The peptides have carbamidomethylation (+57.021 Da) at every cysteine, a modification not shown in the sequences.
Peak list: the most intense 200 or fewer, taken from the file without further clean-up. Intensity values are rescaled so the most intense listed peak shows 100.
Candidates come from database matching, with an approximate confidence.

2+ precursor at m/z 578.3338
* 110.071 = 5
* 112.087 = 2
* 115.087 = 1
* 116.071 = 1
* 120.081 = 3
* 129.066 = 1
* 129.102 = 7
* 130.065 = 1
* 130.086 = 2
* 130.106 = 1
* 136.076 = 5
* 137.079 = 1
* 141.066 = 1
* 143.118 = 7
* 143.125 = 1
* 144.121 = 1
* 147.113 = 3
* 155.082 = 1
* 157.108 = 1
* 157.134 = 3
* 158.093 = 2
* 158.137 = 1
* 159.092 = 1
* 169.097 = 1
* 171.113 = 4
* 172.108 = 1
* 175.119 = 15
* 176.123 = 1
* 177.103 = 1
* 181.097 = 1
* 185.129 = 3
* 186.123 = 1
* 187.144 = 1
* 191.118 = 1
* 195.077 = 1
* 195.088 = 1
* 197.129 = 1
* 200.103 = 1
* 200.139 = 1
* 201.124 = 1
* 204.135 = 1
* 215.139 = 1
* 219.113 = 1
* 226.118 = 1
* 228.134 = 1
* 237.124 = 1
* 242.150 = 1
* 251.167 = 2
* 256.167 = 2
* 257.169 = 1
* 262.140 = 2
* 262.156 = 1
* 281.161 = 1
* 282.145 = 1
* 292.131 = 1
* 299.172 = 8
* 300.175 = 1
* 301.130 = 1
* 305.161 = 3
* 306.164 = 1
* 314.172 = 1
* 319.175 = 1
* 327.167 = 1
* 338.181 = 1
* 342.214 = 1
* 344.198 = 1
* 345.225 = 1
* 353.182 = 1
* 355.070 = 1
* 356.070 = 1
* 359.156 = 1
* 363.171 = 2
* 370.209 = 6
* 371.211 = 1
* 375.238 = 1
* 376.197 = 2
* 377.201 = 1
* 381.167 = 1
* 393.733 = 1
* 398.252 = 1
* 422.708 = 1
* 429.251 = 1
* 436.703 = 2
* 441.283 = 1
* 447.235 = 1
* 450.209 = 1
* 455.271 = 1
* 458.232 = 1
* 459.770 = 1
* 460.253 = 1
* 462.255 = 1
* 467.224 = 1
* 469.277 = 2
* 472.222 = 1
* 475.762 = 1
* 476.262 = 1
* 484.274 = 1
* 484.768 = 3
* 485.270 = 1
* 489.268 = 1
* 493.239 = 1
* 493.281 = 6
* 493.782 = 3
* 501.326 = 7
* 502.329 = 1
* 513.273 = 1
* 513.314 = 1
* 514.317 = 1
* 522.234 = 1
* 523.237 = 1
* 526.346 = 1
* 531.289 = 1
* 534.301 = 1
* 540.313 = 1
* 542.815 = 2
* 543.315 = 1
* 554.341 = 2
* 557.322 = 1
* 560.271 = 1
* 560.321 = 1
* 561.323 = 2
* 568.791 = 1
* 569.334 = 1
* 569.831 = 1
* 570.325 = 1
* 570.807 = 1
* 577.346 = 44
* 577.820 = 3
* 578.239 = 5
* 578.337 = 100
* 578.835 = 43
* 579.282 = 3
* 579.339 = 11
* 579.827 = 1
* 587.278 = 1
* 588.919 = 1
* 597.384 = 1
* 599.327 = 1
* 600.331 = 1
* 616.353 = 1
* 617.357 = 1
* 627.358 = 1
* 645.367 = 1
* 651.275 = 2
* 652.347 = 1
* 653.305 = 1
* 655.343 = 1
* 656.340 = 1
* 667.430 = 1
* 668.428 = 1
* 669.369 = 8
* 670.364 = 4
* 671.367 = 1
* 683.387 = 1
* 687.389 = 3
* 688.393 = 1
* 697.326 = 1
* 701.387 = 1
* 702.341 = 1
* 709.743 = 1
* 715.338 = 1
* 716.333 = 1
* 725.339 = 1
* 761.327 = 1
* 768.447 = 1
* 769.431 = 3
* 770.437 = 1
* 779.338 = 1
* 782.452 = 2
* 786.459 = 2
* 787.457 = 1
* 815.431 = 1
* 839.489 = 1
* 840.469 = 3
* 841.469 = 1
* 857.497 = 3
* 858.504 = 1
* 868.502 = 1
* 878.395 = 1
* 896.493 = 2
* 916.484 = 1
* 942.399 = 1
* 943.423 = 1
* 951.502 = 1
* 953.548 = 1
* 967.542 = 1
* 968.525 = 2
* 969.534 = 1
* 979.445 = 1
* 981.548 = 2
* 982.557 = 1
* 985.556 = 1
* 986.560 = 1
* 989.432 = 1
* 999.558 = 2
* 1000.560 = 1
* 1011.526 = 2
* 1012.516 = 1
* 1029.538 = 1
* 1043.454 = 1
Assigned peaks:
175.119 y1
501.326 y4
616.353 y5
687.389 y6
344.198 y6++
786.459 y7
393.733 y7++
857.497 y8
429.251 y8++
985.556 y9
493.281 y9++
542.815 y10++
171.113 b2
299.172 b3
370.209 b4
469.277 b5
540.313 b6
655.343 b7
981.548 b10
157.108 y1-H2O
158.093 y1-NH3
599.327 y5-NH3
670.364 y6-NH3
768.447 y7-H2O
769.431 y7-NH3
839.489 y8-H2O
840.469 y8-NH3
967.542 y9-H2O
968.525 y9-NH3
484.274 y9-H2O++
484.768 y9-NH3++
534.301 y10-NH3++
281.161 b3-H2O
282.145 b3-NH3
353.182 b4-NH3
143.118 a2
342.214 a4
441.283 a5
953.548 a10
569.334 parent-H2O++
578.337 parent++
172.108 internal-QA-CO
200.103 internal-QA
200.139 internal-VQ-CO
228.134 internal-VQ
242.150 internal-AVA
112.087 immonium R-NH3
144.121 a2 13C
176.123 y1 13C
300.175 b3 13C
371.211 b4 13C
485.270 y9-NH3++ 13C
493.782 y9++ 13C
502.329 y4 13C
543.315 y10++ 13C
578.835 parent++ 13C
579.339 parent++ 13C2
600.331 y5-NH3 13C
617.357 y5 13C
656.340 b7 13C
671.367 y6-NH3 13C
688.393 y6 13C
770.437 y7-NH3 13C
787.457 y7 13C
841.469 y8-NH3 13C
858.504 y8 13C
969.534 y9-NH3 13C
982.557 b10 13C
986.560 y9 13C
Proposed peptide: AVQAVADAVRR (prob. 99%)
Elemental formula: C48H86N18O15 | Intensity explained: 59% | Cleavages seen: 8 of 10 | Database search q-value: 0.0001 | Protein: Chaperone protein ClpB (clpB, A0A857DIZ3) | Species: Dehalobacter restrictus | Observed mass: 1154.653 Da | Residues whose order the peaks leave open: A8-R10

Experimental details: The sample originates from Dehalobacter restrictus. Sonication lysis, ultracentrifugation into soluble and membrane fractions, RapiGest, reduction/alkylation, Trypsin/LysC digestion, C18 stage tip; nanoLC C18 150 min gradient on Orbitrap Exploris 480, DDA top10 HCD. The digestion used trypsin. The peptide ions were fragmented by HCD; the mass spectrometer was Orbitrap Exploris 480.